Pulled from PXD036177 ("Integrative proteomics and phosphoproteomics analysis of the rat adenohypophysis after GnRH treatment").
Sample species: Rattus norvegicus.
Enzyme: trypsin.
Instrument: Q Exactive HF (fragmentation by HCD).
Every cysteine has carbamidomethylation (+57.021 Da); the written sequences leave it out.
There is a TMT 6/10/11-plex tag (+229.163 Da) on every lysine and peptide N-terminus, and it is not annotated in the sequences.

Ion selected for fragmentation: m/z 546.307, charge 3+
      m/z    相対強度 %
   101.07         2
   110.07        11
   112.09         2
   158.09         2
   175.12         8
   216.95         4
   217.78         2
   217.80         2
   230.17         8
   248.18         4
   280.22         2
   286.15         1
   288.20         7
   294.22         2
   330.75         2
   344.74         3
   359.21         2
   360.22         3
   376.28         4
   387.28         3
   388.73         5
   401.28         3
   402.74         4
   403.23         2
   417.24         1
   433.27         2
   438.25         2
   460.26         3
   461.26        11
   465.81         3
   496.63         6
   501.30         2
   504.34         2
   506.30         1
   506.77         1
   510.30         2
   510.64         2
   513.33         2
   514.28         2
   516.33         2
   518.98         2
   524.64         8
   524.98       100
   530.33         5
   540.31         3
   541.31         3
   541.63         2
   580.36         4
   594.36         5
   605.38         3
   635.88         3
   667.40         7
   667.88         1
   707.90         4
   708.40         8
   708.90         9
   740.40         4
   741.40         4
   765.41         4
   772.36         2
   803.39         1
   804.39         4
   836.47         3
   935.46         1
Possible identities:
1. KTIEEQM[Oxidation]QR | 0.90
Calculated mass: 1635.9020 Da
Protein match: Receptor-type tyrosine-protein phosphatase-like N (Ptprn, Q63259)
Residues: 390-398
Protein's organism: Rattus norvegicus
Neutral mass: 1635.899 Da
Explained peaks: 175.12 -> y1; 294.22 -> b1²⁺; 344.74 -> b2²⁺; 401.28 -> b3²⁺; 465.81 -> b4²⁺; 530.33 -> b5²⁺; 594.36 -> b6²⁺; 667.88 -> b7²⁺; 158.09 -> y1-NH3; 286.15 -> y2-NH3; 772.36 -> y6-CH4SO; 524.98 -> precursor-CH4SO³⁺; 540.31 -> precursor-H2O³⁺; 101.07 -> immonium Q; 112.09 -> immonium R-NH3; 230.17 -> cleaved tag